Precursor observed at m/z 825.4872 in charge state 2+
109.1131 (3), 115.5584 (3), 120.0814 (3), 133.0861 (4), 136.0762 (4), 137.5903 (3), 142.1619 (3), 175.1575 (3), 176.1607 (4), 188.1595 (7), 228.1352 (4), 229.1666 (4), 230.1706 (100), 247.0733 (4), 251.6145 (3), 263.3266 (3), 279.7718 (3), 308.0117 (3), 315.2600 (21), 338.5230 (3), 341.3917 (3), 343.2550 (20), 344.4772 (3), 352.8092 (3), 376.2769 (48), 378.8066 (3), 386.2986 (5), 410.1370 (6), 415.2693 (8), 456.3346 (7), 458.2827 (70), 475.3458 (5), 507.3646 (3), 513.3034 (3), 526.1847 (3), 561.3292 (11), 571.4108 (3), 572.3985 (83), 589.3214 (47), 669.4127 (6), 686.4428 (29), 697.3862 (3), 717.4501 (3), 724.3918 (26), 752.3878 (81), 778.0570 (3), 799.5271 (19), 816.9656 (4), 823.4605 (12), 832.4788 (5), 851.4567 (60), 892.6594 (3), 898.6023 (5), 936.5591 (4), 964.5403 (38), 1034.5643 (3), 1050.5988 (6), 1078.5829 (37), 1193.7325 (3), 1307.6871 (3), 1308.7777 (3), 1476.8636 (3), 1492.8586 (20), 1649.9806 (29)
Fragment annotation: {"y1 +K(tmt)": 376.2769, "y2 +V": 475.3458, "y3 +P": 572.3985, "y4 +N": 686.4428, "y5 +L": 799.5271, "y6 +V": 898.6023, "b1 +(tmt)-L": 343.2550, "b2 +D": 458.2827, "b3 +M": 589.3214, "b4 +Y": 752.3878, "b5 +V": 851.4567, "b6 +L": 964.5403, "b7 +N": 1078.5829, "y4-NH3": 669.4127, "a1": 315.2600, "a3": 561.3292, "a4": 724.3918, "a5": 823.4605, "precursor": 1649.9806, "LN internal": 228.1352, "DM internal": 247.0733, "DMY internal": 410.1370, "immonium Y": 136.0762, "whole tag": 230.1706}
Best hit: (tmt)-LDMYVLNPVK(tmt)
Chance of being right: 99%
Modifications: a TMT 6/10/11-plex tag on the N-terminus and a TMT 6/10/11-plex tag on K10
Mass error: -1.8 ppm
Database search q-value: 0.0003
Taxon: Mus musculus
Measured neutral mass: 1648.960 Da
Order not shown by the fragments: none

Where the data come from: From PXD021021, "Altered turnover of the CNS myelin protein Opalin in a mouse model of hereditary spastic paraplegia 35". The sample was obtained from Mus musculus. Conditions of this sample: material: brain myelin; mixed conditions: wild type and FA2H knockout at 6, 13 and 17 months. Digested with trypsin. The mass spectrometer was LTQ Orbitrap Velos. Charge deconvolution was applied to those fragments whose charge was readable.